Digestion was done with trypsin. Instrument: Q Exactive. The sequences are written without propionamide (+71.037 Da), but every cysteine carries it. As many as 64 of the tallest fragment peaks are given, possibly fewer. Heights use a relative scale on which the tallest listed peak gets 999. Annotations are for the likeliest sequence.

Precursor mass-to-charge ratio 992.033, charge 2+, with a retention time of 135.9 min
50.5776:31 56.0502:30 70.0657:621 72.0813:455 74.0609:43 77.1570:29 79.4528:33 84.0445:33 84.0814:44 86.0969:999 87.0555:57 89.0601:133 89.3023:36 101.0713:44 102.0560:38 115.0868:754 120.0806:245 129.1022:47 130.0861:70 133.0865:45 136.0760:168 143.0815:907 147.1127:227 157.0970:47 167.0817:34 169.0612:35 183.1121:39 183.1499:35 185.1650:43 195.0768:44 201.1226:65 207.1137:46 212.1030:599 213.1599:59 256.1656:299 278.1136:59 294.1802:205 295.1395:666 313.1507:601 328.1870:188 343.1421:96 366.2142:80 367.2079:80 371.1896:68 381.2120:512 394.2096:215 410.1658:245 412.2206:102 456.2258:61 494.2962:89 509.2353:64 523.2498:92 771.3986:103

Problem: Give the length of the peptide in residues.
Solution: 17 residues in total.

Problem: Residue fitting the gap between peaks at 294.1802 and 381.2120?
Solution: The residue matching the gap of 87.0318 is serine (S), residue mass 87.0320.

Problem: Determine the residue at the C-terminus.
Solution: Residue: lysine (K).

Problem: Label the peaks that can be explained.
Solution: Imm-L/I = 86.10, b1 = 143.08, a1 = 115.09, int. PNT-H2O = 295.14, Imm-P = 70.07, int. PNT = 313.15, int. PN = 212.10, y3 = 381.21, Imm-V = 72.08, b2 = 256.17, Imm-F = 120.08, y1 = 147.11, y2 = 294.18, Imm-Y = 136.08, y6 = 771.40, int. PNTV = 412.22, y4 = 494.30, y1-NH3 = 130.09, b3 = 371.19, int. TV = 201.12, int. NY = 278.11, int. LV = 213.16, Imm-N = 87.06, y1-H2O = 129.10, Imm-K-NH3 = 84.08, int. LV-CO = 185.17, Imm-T = 74.06, int. TV-H2O = 183.11

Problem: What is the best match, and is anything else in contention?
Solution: {"(carb)-VLDPNTVFALVNYISFK": 0.85}

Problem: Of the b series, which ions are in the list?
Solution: b1, b2 and b3.